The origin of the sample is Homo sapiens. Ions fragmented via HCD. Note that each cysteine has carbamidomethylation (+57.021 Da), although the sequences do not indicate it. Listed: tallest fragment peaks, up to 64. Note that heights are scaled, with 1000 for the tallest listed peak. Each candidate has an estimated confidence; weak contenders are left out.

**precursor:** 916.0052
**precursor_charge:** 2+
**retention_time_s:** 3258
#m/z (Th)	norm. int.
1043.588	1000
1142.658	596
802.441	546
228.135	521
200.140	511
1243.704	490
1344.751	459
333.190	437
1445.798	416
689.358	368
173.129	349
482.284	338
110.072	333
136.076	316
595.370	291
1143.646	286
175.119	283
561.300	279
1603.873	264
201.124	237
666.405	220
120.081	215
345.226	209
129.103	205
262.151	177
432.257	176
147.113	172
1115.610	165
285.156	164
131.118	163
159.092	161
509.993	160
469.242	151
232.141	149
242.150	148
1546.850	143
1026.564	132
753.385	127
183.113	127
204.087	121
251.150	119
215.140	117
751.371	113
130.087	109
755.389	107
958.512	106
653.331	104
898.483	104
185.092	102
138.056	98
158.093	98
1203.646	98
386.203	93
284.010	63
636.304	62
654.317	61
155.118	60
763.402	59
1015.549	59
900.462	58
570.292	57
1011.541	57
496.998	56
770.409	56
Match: NLGTTTTVQLLQEVASR [near certain]
Modified residues: none
Mass error: +6.1 ppm
Matched intensity: 54%
Bond coverage: 12 of 16
Organism: Homo sapiens
Observed mass: 1829.996 Da
Assignments: y1 (175.119), y2 (262.151), y3 (333.190), y4 (432.257), y5 (561.300), y7 (802.441), y9 (1043.588), y11 (1243.704), y12 (1344.751), y13 (1445.798), y14 (1546.850), y15 (1603.873), b2 (228.135), b3 (285.156), b4 (386.203), y1-NH3 (158.093), y9-NH3 (1026.564), b5-H2O (469.242), b6-H2O (570.292), b8-H2O (770.409), b10-H2O (1011.541), a2 (200.140), int(TV-CO) (173.129), int(TV-H2O) (183.113), int(TV) (201.124), int(QL) (242.150)